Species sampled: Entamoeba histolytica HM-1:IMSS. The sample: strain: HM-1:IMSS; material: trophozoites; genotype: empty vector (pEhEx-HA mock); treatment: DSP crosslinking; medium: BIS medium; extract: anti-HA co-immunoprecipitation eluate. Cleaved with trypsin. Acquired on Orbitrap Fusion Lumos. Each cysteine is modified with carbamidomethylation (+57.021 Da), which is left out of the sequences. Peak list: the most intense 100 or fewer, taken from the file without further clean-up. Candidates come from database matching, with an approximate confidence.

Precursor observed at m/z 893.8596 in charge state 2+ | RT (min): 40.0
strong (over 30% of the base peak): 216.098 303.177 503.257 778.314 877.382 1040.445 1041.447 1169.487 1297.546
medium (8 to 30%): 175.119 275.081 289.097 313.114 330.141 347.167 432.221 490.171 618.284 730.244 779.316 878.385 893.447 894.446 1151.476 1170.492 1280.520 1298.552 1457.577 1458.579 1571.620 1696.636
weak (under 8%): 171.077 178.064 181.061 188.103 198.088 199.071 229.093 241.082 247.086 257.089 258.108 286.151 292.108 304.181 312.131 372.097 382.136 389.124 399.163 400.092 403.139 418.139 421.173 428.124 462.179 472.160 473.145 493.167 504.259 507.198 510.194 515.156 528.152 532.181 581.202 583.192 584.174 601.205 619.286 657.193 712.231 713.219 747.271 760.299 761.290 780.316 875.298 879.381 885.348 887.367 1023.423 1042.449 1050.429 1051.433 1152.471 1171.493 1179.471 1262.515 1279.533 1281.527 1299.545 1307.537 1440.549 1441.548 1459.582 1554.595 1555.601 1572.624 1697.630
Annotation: 175.119 is y1 | 188.103 is a2 | 198.088 is b2-H2O | 199.071 is b2-NH3 | 216.098 is b2 | 229.093 is NN internal | 247.086 is NC-CO internal | 258.108 is QE internal | 275.081 is NC internal | 286.151 is y2-NH3 | 289.097 is CQ internal | 303.177 is y2 | 304.181 is y2 isotope | 312.131 is b3-H2O | 313.114 is b3-NH3 | 330.141 is b3 | 389.124 is NNC internal | 403.139 is NCQ internal | 418.139 is CQE internal | 421.173 is QEY internal | 432.221 is y3 | 462.179 is a4 | 472.160 is b4-H2O | 473.145 is b4-NH3 | 490.171 is b4 | 503.257 is y4 | 504.259 is y4 isotope | 532.181 is NCQE internal | 581.202 is CQEY internal | 601.205 is b5-NH3 | 618.284 is y5 | 619.286 is y5 isotope | 730.244 is b6-NH3 | 747.271 is b6 | 760.299 is y6-H2O | 761.290 is y6-NH3 | 778.314 is y6 | 779.316 is y6 isotope | 780.316 is y6 2nd isotope | 877.382 is y7 | 878.385 is y7 isotope | 879.381 is y7 2nd isotope | 885.348 is precursor-NH3^2+ | 1023.423 is y8-NH3 | 1040.445 is y8 | 1041.447 is y8 isotope | 1042.449 is y8 2nd isotope | 1151.476 is y9-H2O | 1152.471 is y9-H2O isotope | 1169.487 is y9 | 1170.492 is y9 isotope | 1171.493 is y9 2nd isotope | 1279.533 is y10-H2O | 1280.520 is y10-NH3 | 1281.527 is y10-NH3 isotope | 1297.546 is y10 | 1298.552 is y10 isotope | 1299.545 is y10 2nd isotope | 1440.549 is y11-NH3 | 1441.548 is y11-NH3 isotope | 1457.577 is y11 | 1458.579 is y11 isotope | 1459.582 is y11 2nd isotope | 1554.595 is y12-NH3 | 1555.601 is y12-NH3 isotope | 1571.620 is y12 | 1572.624 is y12 isotope
First choice: TNNCQEYVCDAEQR (0.99)
Monoisotopic mass: 1785.7046 Da
Mass error: -0.0 ppm
Explained intensity: 87%
Organism: Entamoeba histolytica
Precursor neutral mass: 1785.705 Da